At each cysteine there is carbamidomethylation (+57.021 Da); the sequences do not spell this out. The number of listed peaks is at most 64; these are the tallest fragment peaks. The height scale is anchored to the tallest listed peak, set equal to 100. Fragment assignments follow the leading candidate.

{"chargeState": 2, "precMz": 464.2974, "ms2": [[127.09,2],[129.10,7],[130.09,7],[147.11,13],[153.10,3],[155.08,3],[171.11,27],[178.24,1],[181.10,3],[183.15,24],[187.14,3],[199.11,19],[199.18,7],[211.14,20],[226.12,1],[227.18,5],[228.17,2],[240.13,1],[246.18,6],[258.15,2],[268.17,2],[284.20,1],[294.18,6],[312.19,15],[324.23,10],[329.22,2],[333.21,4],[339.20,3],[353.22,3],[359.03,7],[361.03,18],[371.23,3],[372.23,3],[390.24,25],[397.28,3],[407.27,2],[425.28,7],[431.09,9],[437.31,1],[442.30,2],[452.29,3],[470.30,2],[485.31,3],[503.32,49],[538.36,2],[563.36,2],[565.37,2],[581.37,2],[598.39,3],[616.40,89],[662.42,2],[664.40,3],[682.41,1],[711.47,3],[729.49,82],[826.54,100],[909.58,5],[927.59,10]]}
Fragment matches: y8 = 826.54 | y6 = 616.40 | y7 = 729.49 | y5 = 503.32 | a2 = 171.11 | y4 = 390.24 | int PL-28 = 183.15 | int PL = 211.14 | b2 = 199.11 | b3 = 312.19 | y1 = 147.11 | parent = 927.59 | int PLL = 324.23 | b4 = 425.28 | y1-17 = 130.09 | int LL-28 = 199.18 | y1-18 = 129.10 | y2 = 246.18 | b3-18 = 294.18 | int LL = 227.18 | y3 = 333.21 | a4 = 397.28 | y6-18 = 598.39 | b7-18 = 664.40 | y4-18 = 372.23 | y5-18 = 485.31 | y7-18 = 711.47 | b2-18 = 181.10 | int LLGS = 371.23 | int LGS = 258.15 | int PLLLGS = 581.37 | b4-18 = 407.27 | b5 = 538.36 | y2-18 = 228.17 | int LGS-18 = 240.13 | a3 = 284.20 | int PLLL = 437.31
Candidates, best first:
1. TPLLLGSVK, confident
PTMs: none; Calculated monoisotopic mass: 926.5801 Da; Intensity explained: 88%; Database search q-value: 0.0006; Source protein: Fatty acid synthase (LOC113498344, A0A7E5W0P0); Protein positions: 330-338; Taxon: Trichoplusia ni; Observed mass: 926.580 Da; Order taken from the database: none

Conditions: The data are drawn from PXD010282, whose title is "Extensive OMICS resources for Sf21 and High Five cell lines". The study's record names Spodoptera frugiperda and Trichoplusia ni. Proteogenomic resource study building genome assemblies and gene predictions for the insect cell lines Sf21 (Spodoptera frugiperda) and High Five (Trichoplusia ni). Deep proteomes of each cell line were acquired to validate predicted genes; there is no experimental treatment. Sample conditions: strain: High Five; material: cells; extract: tryptic peptides, high pH reversed-phase prefractionated; method: MaxQuant Andromeda peak list, HCD FTMS. Proteins were digested with trypsin. Fragment peaks have been charge-reduced to 1+ wherever their charge could be determined.